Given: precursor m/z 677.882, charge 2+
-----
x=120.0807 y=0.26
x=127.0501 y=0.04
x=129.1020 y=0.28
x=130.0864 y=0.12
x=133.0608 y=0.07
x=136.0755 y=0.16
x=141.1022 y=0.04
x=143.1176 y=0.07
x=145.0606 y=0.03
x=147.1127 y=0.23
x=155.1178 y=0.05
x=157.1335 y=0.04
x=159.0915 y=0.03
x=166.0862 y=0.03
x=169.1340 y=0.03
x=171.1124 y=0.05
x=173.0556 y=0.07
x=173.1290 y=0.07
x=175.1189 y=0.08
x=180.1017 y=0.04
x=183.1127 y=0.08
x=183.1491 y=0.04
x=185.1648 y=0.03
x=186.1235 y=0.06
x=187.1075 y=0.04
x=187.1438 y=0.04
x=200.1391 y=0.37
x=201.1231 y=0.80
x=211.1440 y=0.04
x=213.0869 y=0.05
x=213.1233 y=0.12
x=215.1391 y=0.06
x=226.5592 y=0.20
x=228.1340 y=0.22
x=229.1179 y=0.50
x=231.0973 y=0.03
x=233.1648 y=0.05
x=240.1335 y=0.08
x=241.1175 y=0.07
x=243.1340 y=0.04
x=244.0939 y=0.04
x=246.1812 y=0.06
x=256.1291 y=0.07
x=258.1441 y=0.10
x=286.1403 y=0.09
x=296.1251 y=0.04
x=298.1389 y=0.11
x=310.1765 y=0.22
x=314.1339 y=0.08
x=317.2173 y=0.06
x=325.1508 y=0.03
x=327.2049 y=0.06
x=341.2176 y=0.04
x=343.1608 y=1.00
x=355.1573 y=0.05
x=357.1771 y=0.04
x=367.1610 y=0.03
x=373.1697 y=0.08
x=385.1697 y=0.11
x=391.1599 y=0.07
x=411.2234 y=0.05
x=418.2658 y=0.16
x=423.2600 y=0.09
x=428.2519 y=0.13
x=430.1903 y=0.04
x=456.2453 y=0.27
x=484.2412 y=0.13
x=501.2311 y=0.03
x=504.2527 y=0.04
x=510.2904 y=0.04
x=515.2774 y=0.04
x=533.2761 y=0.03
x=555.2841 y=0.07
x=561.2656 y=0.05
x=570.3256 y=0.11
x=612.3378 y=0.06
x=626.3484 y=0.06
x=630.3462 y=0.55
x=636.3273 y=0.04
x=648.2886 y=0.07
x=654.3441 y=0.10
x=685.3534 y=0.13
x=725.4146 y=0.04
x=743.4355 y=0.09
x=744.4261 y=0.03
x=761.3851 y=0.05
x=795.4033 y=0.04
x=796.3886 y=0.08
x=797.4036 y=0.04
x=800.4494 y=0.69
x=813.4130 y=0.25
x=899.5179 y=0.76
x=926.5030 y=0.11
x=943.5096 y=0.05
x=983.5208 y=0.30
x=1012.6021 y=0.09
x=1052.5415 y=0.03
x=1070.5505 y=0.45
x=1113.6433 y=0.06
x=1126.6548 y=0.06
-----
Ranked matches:
* DINIVGLPDTAVK, probability 99%
PTMs: none; Theoretical neutral mass: 1353.7504 Da; Explained intensity: 58%; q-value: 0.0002; Protein match: Mg chelatase-related protein (Ferpe_0865, H9UBT6); Protein positions: 32-44; Residues whose order the peaks leave open: D1-I2, P8-D9
Interpreted peaks: 129.1020 y1-H2O, 130.0864 y1-NH3, 143.1176 int. GL-CO, 147.1127 y1, 171.1124 int. GL, 183.1491 int. LP-CO, 200.1391 int. IN-CO, 201.1231 a2, 211.1440 int. LP, 213.0869 int. PD, 228.1340 int. IN, 229.1179 b2, 246.1812 y2, 296.1251 int. PDT-H2O, 314.1339 int. PDT, 317.2173 y3, 325.1508 b3-H2O, 327.2049 int. NIV, 341.2176 int. INI, 343.1608 b3, 385.1697 int. PDTA, 418.2658 y4, 428.2519 a4, 456.2453 b4, 484.2412 int. PDTAV, 515.2774 y5-H2O, 612.3378 b6, 630.3462 y6, 725.4146 b7, 743.4355 y7, 800.4494 y8, 899.5179 y9, 1012.6021 y10, 1126.6548 y11
Probable second peptide in the scan: GDISGIQDFIYK/2 at m/z 678.35, with 173.0556 b2, 286.1403 b3, 310.1765 y2, 373.1697 b4, 423.2600 y3, 430.1903 b5, 570.3256 y4, 685.3534 y5, 813.4130 y6, 926.5030 y7, 983.5208 y8, 1070.5505 y9

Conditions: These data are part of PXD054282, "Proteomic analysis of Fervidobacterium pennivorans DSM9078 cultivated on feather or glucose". The sample derives from Fervidobacterium pennivorans DSM 9078. Sample conditions: strain: DSM 9078; genome: CP003260. Digestion was done with trypsin. Acquisition was done on Orbitrap Exploris 480.